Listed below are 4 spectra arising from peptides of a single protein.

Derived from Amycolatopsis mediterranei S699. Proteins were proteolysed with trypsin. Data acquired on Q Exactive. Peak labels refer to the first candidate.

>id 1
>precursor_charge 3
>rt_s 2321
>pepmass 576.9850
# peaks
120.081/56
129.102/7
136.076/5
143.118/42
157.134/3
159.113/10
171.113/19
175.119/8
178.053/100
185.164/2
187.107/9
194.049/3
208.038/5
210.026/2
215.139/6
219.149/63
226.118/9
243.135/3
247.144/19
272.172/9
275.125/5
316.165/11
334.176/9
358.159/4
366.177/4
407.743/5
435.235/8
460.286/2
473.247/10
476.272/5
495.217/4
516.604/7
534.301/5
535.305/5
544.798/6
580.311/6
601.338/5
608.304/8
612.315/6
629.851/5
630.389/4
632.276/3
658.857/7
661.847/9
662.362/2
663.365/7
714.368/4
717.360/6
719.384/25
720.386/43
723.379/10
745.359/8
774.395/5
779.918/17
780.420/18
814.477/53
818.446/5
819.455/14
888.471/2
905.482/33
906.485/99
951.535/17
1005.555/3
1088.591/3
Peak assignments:
175.119 y(1)
460.286 y(4)
630.389 y(6)
814.477 y(8)
407.743 y(8) 2+
951.535 y(9)
476.272 y(9) 2+
1088.591 y(10)
544.798 y(10) 2+
601.338 y(11) 2+
658.857 y(12) 2+
723.379 y(13) 2+
779.918 y(14) 2+
171.113 b(2)
714.368 y(13)-H2O 2+
661.847 b(13)-H2O 2+
143.118 a(2)
358.159 LED internal
366.177 DIH internal
495.217 EDIH internal
780.420 y(14) 2+ M+1
Best match: AVLEDIHHPSGLALTR
Chance of being right: 99%
Lower-ranked matches: n/a

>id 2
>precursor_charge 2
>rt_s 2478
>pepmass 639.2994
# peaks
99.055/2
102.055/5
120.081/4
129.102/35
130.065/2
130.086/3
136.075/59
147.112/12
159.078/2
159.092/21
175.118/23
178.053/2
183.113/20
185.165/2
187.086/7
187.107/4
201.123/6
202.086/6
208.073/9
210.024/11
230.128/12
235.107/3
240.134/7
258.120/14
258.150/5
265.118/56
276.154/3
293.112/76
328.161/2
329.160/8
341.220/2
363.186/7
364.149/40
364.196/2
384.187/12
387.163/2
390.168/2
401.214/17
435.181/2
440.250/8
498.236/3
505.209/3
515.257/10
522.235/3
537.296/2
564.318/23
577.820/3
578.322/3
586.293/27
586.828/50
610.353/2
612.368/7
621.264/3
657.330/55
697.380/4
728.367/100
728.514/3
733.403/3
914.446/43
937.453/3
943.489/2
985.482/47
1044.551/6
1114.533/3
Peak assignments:
175.118 y(1)
401.214 y(3)
515.257 y(4)
586.293 y(5)
657.330 y(6)
728.367 y(7)
914.446 y(8)
985.482 y(9)
1114.533 y(10)
293.112 b(2)
364.149 b(3)
621.264 b(5)
384.187 y(3)-NH3
265.118 a(2)
328.161 AAAN internal
329.160 AWA internal
387.163 EAW internal
102.055 imm(E)
136.075 imm(Y)
159.092 imm(W)
Best match: YEAWAAANPER
Chance of being right: 99%
Lower-ranked matches: n/a

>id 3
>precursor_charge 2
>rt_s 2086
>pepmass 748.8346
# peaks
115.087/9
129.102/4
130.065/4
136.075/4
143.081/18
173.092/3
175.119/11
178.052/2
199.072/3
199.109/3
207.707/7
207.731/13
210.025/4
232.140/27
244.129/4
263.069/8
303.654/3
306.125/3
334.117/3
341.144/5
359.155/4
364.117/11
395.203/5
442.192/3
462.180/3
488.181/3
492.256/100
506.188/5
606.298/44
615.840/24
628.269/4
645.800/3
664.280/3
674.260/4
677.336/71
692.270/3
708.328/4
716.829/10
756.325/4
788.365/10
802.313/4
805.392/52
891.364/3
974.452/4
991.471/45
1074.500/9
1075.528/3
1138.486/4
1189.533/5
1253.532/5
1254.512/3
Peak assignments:
175.119 y(1)
232.140 y(2)
395.203 y(3)
492.256 y(4)
606.298 y(5)
677.336 y(6)
805.392 y(7)
991.471 y(8)
1253.532 y(10)
143.081 b(2)
244.129 b(3)
359.155 b(4)
506.188 b(5)
692.270 b(6)
891.364 b(8)
788.365 y(7)-NH3
974.452 y(8)-NH3
1189.533 y(10)-CH4SO
341.144 b(4)-H2O
442.192 b(5)-CH4SO
488.181 b(5)-H2O
628.269 b(6)-CH4SO
674.260 b(6)-H2O
756.325 b(7)-CH4SO
802.313 b(7)-H2O
115.087 a(2)
716.829 parent-CH4SO 2+
173.092 AT internal
263.069 DM[+15.9949] internal
364.117 TDM[+15.9949] internal
462.180 M[+15.9949]WQ internal
136.075 imm(Y)
Best match: AATDM[+15.9949]WQANPYGR
Chance of being right: 99%
Lower-ranked matches: n/a

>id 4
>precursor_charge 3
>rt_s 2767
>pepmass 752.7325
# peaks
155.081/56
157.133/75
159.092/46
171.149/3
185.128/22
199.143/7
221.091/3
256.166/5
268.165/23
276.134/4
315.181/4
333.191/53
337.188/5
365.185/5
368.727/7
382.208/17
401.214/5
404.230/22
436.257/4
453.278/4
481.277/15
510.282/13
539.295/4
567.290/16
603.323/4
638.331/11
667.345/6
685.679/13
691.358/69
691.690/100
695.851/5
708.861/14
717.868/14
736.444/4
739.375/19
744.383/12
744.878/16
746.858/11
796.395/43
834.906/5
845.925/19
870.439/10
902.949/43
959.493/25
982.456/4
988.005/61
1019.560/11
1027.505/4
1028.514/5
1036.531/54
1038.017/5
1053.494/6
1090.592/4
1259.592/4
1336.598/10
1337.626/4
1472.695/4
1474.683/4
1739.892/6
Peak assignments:
333.191 y(2)
404.230 y(3)
567.290 y(4)
638.331 y(5)
739.375 y(6)
982.456 y(8)
1053.494 y(9)
1336.598 y(12)
746.858 y(13) 2+
796.395 y(14) 2+
845.925 y(15) 2+
902.949 y(16) 2+
959.493 y(17) 2+
988.005 y(18) 2+
1036.531 y(19) 2+
691.358 y(19) 3+
185.128 b(2)
315.181 y(2)-H2O
1474.683 y(13)-H2O
157.133 a(2)
155.081 PG internal
171.149 VV-CO internal
199.143 VV internal
268.165 IPG internal
382.208 PGLN internal
481.277 PGLNV internal
159.092 imm(W)
691.690 y(19) 3+ M+1
Best match: AIPGLNVVRPADANETAYAWK
Chance of being right: 99%
Lower-ranked matches: n/a

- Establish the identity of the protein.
  Transketolase (RAM_14275, A0A9R0NVE1).

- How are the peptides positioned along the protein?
  YEAWAAANPER (338-348), AATDMWQANPYGR (424-436), AIPGLNVVRPADANETAYAWK (517-537), AVLEDIHHPSGLALTR (538-553).

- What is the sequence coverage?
  Coverage by residue: 61 of 700 (9%).